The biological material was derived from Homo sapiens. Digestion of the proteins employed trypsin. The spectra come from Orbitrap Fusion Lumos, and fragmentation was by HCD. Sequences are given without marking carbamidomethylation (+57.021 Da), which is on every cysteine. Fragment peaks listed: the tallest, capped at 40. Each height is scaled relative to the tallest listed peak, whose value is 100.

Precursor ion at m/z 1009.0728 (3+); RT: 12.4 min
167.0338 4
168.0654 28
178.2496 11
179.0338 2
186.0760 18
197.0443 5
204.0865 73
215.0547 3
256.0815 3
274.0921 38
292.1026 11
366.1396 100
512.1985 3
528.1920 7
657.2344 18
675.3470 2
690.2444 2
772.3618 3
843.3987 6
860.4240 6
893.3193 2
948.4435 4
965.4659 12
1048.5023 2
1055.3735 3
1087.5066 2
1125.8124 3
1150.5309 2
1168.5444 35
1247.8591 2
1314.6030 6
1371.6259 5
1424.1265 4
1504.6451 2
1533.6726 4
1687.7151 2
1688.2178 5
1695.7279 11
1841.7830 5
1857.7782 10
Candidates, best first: not identified
Neutral mass: 3024.197 Da